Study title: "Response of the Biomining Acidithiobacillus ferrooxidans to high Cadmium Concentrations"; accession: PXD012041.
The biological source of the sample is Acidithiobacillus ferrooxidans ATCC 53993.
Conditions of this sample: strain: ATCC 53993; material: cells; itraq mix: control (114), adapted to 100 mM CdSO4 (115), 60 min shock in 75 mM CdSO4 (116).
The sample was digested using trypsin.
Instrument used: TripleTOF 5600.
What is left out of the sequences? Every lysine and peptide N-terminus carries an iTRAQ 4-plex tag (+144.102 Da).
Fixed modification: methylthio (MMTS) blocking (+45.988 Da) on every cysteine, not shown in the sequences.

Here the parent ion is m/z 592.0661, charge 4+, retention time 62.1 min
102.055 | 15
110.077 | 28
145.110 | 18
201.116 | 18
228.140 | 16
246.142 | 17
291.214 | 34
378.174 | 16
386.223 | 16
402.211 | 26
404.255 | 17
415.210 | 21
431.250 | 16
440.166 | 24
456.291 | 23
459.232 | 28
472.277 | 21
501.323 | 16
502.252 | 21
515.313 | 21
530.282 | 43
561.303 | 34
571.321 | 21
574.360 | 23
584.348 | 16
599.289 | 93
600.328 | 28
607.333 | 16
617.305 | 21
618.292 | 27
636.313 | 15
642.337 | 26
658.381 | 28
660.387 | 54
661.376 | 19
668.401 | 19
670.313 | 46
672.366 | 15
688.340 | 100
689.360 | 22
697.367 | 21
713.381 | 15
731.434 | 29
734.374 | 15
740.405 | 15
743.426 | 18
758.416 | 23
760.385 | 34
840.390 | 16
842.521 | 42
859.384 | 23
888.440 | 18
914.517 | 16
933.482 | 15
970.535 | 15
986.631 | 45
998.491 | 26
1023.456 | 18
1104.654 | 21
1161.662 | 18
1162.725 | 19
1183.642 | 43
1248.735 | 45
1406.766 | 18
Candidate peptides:
1. EQGASAAEASASTGKGLSVTVR 90%
Molecular formula: C92[13C]6H169N29[15N]2O36; Calculated mass: 2364.2489 Da; From protein: Metalloprotease PmbA (DN052_04650, A0A2W1KSM5); Residues whose order the peaks leave open: E1-Q2, A4-S5, A7-S10, S12-K15, G16-R22
Ions assigned: 102.055 (Imm-E), 145.110 (tag ion), 402.211 (b2), 456.291 (y4-18), 459.232 (b3), 599.289 (b5-18), 617.305 (b5), 660.387 (y12^2), 688.340 (b6), 731.434 (y7), 1248.735 (y11)